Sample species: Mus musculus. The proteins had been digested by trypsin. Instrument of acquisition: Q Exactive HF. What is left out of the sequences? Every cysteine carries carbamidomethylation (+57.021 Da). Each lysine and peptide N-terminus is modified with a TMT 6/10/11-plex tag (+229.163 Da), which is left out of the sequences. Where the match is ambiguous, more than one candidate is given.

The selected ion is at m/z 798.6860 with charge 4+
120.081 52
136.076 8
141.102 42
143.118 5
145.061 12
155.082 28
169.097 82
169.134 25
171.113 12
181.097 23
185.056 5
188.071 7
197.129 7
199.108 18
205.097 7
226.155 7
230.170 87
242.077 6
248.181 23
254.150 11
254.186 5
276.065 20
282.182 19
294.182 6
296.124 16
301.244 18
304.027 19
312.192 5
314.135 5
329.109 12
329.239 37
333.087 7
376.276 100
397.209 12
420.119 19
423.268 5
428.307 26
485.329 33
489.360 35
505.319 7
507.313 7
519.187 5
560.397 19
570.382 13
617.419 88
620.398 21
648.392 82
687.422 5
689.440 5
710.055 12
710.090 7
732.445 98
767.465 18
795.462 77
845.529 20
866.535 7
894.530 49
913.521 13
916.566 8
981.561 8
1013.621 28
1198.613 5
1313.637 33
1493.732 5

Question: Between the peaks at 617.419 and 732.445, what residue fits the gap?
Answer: The interval measures 115.026 and matches asparagine (N) with deamidation, residue mass 115.027.

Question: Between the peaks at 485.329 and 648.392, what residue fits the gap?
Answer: That is a gap of 163.063, so it matches tyrosine (Y) (residue mass 163.063).

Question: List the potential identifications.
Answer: VVGYFVSGCDPTIMGIGPVPAIN(deam)GALK
Confidence: 0.99

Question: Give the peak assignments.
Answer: 120.08 immonium F, 136.08 immonium Y, 141.10 int(PA-CO), 143.12 int(GI-CO), 145.06 int(SG), 155.08 int(GP), 169.10 int(PA), 169.13 int(PV-CO), 171.11 int(GI), 181.10 int(PT-H2O), 197.13 int(PV), 199.11 int(PT), 230.17 tag ion, 254.15 int(GPV), 276.07 int(CD), 282.18 int(PAI), 294.18 int(PVP), 296.12 int(DPT-H2O), 301.24 a(1)+, 312.19 int(PTI), 314.14 int(DPT), 329.24 b(1)+, 333.09 int(GCD), 376.28 y(1)+, 397.21 int(PAIN(deam)), 420.12 int(SGCD), 423.27 y(6)++, 428.31 b(2)+, 485.33 b(3)+, 489.36 y(2)+, 507.31 y(8)++, 560.40 y(3)+, 617.42 y(4)+, 620.40 a(4)+, 648.39 b(4)+, 732.45 y(5)+, 767.47 a(5)+, 795.46 b(5)+, 845.53 y(6)+, 866.54 a(6)+, 894.53 b(6)+, 916.57 y(7)+, 981.56 b(7)+, 1013.62 y(8)+, 1198.61 b(9)+, 1313.64 b(10)+, 1493.73 b(12)-H2O+